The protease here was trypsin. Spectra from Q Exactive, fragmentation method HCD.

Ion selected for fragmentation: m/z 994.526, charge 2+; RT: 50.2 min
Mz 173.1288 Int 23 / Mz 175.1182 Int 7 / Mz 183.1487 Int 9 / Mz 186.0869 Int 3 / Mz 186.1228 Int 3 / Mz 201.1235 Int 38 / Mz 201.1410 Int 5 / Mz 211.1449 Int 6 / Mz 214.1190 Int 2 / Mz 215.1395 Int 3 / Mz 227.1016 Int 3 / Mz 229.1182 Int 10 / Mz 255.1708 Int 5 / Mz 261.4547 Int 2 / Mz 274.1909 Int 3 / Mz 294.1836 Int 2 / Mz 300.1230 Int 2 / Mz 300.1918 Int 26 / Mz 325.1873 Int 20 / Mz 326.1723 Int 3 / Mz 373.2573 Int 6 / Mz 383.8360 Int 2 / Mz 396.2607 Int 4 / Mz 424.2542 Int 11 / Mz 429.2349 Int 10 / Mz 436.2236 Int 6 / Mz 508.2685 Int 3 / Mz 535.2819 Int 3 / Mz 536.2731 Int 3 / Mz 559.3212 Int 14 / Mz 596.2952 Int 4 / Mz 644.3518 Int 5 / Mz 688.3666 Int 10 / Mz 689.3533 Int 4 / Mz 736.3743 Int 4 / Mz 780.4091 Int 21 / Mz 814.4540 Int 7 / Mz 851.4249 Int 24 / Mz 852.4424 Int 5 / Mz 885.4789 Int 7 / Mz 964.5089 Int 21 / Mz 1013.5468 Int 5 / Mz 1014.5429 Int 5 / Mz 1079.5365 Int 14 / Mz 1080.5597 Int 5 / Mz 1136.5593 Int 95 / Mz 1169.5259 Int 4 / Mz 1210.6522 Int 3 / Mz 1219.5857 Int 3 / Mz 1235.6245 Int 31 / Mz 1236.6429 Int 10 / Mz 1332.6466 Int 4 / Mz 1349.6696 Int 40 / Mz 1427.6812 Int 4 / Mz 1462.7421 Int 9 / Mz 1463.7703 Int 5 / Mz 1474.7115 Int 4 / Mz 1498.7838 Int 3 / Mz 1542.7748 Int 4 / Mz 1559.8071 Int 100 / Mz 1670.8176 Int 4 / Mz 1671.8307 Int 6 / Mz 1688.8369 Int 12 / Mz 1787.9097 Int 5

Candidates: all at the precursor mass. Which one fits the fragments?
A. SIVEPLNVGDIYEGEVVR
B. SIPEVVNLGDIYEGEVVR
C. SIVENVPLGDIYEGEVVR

Pick A, SIVEPLNVGDIYEGEVVR. Counting the matched b and y ions gives 19 for A, 12 for B and 16 for C.

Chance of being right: 0.99
Explained peaks:
* 173.1288 = a2
* 175.1182 = y1
* 183.1487 = int(PL-CO)
* 186.1228 = int(NV-CO)
* 201.1235 = b2
* 211.1449 = int(PL)
* 214.1190 = int(NV)
* 227.1016 = int(EP)
* 229.1182 = int(VE)
* 274.1909 = y2
* 300.1918 = b3
* 325.1873 = int(PLN)
* 326.1723 = int(VEP)
* 373.2573 = y3
* 424.2542 = int(PLNV)
* 429.2349 = b4
* 559.3212 = y5
* 688.3666 = y6
* 780.4091 = y14(2+)
* 851.4249 = y7
* 964.5089 = y8
* 1079.5365 = y9
* 1136.5593 = y10
* 1235.6245 = y11
* 1332.6466 = y12-NH3
* 1349.6696 = y12
* 1462.7421 = y13
* 1542.7748 = y14-NH3
* 1559.8071 = y14
* 1671.8307 = y15-NH3
* 1688.8369 = y15
* 1787.9097 = y16